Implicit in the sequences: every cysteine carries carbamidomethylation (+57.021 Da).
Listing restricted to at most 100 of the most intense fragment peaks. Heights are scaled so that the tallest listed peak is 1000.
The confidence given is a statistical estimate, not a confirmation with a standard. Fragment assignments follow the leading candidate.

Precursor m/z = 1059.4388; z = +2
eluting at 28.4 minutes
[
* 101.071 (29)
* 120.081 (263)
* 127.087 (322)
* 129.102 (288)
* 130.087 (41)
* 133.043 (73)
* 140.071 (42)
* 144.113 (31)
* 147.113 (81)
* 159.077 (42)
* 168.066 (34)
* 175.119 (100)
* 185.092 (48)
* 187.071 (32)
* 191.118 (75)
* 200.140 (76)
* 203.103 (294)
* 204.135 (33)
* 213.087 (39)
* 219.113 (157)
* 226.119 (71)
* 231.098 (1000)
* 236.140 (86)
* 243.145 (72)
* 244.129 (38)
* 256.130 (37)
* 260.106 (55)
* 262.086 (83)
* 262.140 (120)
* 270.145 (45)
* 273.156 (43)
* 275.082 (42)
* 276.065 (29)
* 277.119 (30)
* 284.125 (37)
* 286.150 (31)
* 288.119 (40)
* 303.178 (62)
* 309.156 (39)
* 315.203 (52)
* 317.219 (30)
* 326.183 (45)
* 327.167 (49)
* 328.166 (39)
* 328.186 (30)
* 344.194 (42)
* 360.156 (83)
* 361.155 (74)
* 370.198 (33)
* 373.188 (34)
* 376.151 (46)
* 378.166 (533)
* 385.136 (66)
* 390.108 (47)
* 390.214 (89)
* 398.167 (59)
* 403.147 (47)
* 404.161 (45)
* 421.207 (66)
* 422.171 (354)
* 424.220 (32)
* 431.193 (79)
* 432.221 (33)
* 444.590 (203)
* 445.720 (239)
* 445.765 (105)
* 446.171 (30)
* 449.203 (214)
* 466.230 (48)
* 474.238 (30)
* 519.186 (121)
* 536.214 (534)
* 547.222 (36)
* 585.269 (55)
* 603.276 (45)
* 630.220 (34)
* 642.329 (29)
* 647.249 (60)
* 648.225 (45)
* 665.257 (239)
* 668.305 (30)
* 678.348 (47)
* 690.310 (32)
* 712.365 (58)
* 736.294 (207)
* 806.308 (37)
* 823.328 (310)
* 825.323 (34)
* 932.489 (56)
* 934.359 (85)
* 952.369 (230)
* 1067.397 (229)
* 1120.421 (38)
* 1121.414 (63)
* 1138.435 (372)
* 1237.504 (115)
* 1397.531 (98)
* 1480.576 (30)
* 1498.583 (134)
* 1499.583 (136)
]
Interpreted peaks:
120.081	Imm-F
129.102	y1-H2O
130.087	y1-NH3
133.043	Imm-C(cam)
147.113	y1
159.077	int SA
187.071	int AD
191.118	int FA-CO
203.103	a2
213.087	b2-H2O
219.113	int FA
231.098	b2
243.145	int AK[Carbamyl]
244.129	y2-H2O
260.106	int CV
262.086	int TC
262.140	y2
273.156	int K[Carbamyl]T
275.082	int NC
276.065	int CD
277.119	int EF
288.119	int ESA
326.183	int AK[Carbamyl]T-H2O
344.194	int AK[Carbamyl]T
360.156	b3-H2O
361.155	int TCV
378.166	b3
390.108	int NCD
390.214	int FAK[Carbamyl]
403.147	int ADES
404.161	y3-H2O
421.207	a4
422.171	y3
431.193	b4-H2O
446.171	int CVAD
449.203	b4
519.186	y4-NH3
536.214	y4
603.276	b5-NH3
647.249	y5-H2O
648.225	y5-NH3
665.257	y5
736.294	y6
823.328	y7
934.359	y8-H2O
952.369	y8
1067.397	y9
1120.421	y10-H2O
1121.414	y10-NH3
1138.435	y10
1237.504	y11
1397.531	y12
1480.576	y13-H2O
1498.583	y13
1499.583	y13 isotope
Match: TEFAK[Carbamyl]TCVADESAENCDK - firm
Theoretical neutral mass: 2116.8677 Da | Precursor error: -2.2 ppm | Source protein: Albumin (ALB, P02768) | Protein positions: 71-88 | Precursor neutral mass: 2116.863 Da

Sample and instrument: The sample is from Homo sapiens. Experimental condition: clinical group: histologically normal; time: adult; material: lung; extract: SDS-PAGE gel protein fractionation; method: gel fractionation, LTQ Orbitrap Velos; fraction: 22. Fragmentation mode: HCD.